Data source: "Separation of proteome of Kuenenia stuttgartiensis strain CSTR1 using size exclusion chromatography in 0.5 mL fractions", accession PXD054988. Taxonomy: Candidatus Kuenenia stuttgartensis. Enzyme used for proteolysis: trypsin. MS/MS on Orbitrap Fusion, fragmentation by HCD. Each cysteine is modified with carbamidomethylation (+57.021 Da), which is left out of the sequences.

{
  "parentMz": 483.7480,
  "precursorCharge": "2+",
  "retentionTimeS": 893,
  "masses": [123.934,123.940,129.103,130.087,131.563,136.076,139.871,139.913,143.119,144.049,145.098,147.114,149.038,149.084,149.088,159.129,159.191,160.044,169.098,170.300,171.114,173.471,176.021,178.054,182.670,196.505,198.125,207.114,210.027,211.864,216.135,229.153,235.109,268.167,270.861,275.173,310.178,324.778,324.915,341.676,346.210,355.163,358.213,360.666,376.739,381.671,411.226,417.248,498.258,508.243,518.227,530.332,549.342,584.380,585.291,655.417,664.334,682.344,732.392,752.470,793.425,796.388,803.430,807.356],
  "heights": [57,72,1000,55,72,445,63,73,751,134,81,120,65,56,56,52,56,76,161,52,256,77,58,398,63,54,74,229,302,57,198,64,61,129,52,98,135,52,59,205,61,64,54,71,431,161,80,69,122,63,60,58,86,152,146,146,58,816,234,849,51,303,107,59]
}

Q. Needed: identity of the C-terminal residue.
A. Lysine, symbol K.

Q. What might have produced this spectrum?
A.
- GLNPSSTYK (0.99)

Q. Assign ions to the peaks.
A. 129.103 y1-H2O, 130.087 y1-NH3, 136.076 imm(Y), 143.119 a2, 147.114 y1, 171.114 b2, 310.178 y2, 341.676 y6^2, 411.226 y3, 498.258 y4, 585.291 y5, 664.334 y6-H2O, 682.344 y6, 796.388 y7

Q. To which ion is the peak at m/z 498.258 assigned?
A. m/z 498.258 = y4; the last 4 residues (STYK), charge 1+.